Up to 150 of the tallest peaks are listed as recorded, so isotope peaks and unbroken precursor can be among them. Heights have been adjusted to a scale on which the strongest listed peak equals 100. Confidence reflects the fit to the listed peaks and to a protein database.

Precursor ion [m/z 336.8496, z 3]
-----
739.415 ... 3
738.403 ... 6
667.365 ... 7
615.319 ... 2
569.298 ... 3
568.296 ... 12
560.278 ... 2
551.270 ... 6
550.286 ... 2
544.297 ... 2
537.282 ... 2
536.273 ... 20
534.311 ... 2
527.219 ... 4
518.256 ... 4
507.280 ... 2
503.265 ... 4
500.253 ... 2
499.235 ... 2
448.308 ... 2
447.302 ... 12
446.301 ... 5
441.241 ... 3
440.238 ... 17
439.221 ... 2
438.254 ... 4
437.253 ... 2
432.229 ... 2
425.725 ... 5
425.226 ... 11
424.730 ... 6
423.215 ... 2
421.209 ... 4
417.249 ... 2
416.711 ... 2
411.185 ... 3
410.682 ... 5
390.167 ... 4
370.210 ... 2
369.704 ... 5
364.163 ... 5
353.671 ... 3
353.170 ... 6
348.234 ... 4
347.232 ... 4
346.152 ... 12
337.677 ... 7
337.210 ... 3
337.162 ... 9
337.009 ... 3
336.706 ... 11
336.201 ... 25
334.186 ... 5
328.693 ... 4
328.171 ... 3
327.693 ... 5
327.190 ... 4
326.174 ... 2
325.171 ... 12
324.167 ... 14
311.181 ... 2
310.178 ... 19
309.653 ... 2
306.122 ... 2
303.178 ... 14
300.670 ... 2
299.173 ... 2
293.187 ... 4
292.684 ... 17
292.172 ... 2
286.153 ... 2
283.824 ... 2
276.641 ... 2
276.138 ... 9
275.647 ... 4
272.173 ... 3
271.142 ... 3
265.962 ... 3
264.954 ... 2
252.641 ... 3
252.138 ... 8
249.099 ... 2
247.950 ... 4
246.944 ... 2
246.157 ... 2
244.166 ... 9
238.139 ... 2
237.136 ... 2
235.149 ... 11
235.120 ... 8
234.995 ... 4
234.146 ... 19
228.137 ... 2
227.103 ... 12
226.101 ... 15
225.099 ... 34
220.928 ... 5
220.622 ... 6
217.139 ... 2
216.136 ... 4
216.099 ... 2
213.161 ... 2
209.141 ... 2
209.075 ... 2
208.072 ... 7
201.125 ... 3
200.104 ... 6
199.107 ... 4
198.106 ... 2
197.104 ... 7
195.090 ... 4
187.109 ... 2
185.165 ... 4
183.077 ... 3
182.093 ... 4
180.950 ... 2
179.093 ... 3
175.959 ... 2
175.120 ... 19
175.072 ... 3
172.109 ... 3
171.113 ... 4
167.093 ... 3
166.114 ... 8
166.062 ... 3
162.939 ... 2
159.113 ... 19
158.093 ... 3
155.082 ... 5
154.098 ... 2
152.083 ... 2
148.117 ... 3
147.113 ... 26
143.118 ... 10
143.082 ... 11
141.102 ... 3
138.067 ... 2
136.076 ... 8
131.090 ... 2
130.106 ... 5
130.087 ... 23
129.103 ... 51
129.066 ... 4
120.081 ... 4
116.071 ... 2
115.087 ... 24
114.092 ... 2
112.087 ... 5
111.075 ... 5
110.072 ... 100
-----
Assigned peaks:
110.072 → Imm-H
111.075 → Imm-H isotope
112.087 → Imm-R-NH3
115.087 → a2
143.082 → b2
158.093 → y1-NH3
175.120 → y1
220.622 → y4++
246.157 → y2
271.142 → b3
276.138 → y5-NH3++
276.641 → y5-NH3++ isotope
286.153 → y3-NH3
299.173 → int QAV
303.178 → y3
324.167 → b4-H2O
334.186 → y6++
369.704 → y7++
370.210 → int AQAV
423.215 → y4-NH3
425.226 → y8-NH3++
425.725 → y8-NH3++ isotope
440.238 → y4
441.241 → y4 isotope
551.270 → y5-NH3
568.296 → y5
569.298 → y5 isotope
667.365 → y6
738.403 → y7
Suggested sequence: AAQAVQHGAR
Posterior probability: 0.99
Modified residues: none
Elemental formula: C41H69N17O13
Calculated monoisotopic mass: 1007.5261 Da
Matched intensity: 30%
Backbone bonds with an ion: 8 of 9
Source protein: Perilipin (692833, Q2F665)

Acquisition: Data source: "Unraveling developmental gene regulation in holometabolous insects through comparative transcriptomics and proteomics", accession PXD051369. In terms of species, the sample is from Bombyx mori. The sample: material: whole animal; time: pupa, day 3 post-pupation; stage: pupa. enzyme=trypsin. Instrument: Orbitrap Exploris 480, HCD.